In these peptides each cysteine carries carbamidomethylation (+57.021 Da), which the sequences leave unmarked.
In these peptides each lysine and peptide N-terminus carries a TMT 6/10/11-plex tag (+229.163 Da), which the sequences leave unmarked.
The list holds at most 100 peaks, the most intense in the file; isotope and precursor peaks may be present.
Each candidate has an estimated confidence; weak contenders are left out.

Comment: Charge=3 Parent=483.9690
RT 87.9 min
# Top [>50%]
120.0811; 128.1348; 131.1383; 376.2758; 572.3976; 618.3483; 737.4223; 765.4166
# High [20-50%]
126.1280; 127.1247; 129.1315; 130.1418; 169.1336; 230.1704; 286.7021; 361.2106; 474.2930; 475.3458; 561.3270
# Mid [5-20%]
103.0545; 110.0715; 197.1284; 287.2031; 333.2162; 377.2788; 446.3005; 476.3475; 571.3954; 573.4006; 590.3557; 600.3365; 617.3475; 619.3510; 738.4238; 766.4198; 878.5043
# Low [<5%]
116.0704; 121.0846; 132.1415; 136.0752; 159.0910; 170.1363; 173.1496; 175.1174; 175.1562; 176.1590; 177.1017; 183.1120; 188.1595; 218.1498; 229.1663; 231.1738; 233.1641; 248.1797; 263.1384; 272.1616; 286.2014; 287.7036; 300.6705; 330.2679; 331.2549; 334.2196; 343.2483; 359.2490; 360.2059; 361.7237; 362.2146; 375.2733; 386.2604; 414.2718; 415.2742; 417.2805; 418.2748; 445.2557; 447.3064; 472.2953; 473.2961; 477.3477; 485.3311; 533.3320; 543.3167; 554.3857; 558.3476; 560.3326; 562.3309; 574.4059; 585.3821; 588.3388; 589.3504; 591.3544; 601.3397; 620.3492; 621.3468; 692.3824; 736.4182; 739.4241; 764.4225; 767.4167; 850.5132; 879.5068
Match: MISGFIPVK
P(correct): 99%
Formula: C63[13C]8H118N12[15N]2O15S
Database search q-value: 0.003
Source protein: Pregnancy zone protein-like (PZP, A0ABI7YCX2)
Residues: 1394-1402
Protein's organism: Felis catus
Order taken from the database: none
Identified fragments: 120.0811 (imm. F) | 121.0846 (imm. F M+1) | 126.1280 (tag reporter) | 127.1247 (tag reporter) | 128.1348 (tag reporter) | 129.1315 (tag reporter) | 130.1418 (tag reporter) | 131.1383 (tag reporter) | 132.1415 (tag reporter M+1) | 169.1336 (PV-CO internal) | 170.1363 (PV-CO internal M+1) | 197.1284 (PV internal) | 230.1704 (tag ion) | 231.1738 (tag ion M+1) | 286.7021 (y3++) | 287.2031 (y3++ M+1) | 287.7036 (y3++ M+2) | 333.2162 (a1) | 334.2196 (a1 M+1) | 343.2483 (y4++) | 359.2490 (y1-NH3) | 361.2106 (b1) | 362.2146 (b1 M+1) | 376.2758 (y1) | 377.2788 (y1 M+1) | 446.3005 (a2) | 447.3064 (a2 M+1) | 474.2930 (b2) | 475.3458 (y2) | 476.3475 (y2 M+1) | 477.3477 (y2 M+2) | 533.3320 (a3) | 543.3167 (b3-H2O) | 554.3857 (y3-H2O) | 561.3270 (b3) | 562.3309 (b3 M+1) | 572.3976 (y3) | 573.4006 (y3 M+1) | 574.4059 (y3 M+2) | 590.3557 (a4) | 591.3544 (a4 M+1) | 600.3365 (b4-H2O) | 601.3397 (b4-H2O M+1) | 618.3483 (b4) | 619.3510 (b4 M+1) | 620.3492 (b4 M+2) | 621.3468 (b4 M+3) | 737.4223 (a5) | 738.4238 (a5 M+1) | 739.4241 (a5 M+2) | 765.4166 (b5) | 766.4198 (b5 M+1) | 767.4167 (b5 M+2) | 878.5043 (b6) | 879.5068 (b6 M+1)

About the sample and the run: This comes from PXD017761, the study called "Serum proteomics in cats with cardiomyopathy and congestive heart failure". Species of origin: Felis catus. Digestion protease: trypsin. Instrument = Q Exactive.